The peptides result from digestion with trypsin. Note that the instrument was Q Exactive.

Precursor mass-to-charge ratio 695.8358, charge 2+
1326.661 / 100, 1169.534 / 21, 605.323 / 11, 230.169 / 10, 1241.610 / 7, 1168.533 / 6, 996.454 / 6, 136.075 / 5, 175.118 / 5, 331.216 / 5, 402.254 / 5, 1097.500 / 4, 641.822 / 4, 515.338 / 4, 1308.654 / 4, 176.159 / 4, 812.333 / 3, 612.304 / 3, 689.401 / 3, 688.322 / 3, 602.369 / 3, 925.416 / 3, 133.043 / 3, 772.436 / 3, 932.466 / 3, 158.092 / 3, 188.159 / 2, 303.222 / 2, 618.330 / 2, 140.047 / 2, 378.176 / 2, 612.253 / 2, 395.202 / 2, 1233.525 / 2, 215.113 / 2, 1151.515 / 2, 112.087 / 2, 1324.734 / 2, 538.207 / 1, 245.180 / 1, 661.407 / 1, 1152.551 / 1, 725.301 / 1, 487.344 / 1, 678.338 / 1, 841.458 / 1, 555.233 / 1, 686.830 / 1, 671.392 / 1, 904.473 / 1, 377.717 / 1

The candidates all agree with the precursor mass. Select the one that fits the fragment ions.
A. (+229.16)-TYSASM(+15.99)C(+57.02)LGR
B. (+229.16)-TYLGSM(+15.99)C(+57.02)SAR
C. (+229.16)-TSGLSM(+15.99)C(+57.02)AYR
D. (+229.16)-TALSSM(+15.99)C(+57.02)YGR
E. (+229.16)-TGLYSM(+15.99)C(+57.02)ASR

(+229.16)-TALSSM(+15.99)C(+57.02)YGR, candidate D. Matches (b and y ions) = 2 for A, 2 for B, 2 for C, 8 for D and 2 for E.

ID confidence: 0.99
Matched peaks:
immonium R-17	112.087
immonium C(cam)	133.043
immonium Y	136.075
y1-17	158.092
y1	175.118
y2-17	215.113
cleaved tag	230.169
a1	303.222
b1	331.216
y3-17	378.176
y3	395.202
b2	402.254
a3	487.344
b3	515.338
y4-17	538.207
y4	555.233
b4	602.369
a5	661.407
b5-18	671.392
precursor-18(2+)	686.830
b5	689.401
y6-64	725.301
b6-64	772.436
y7-64	812.333
y8-64	925.416
b7-64	932.466
y9-64	996.454
b9-64	1152.551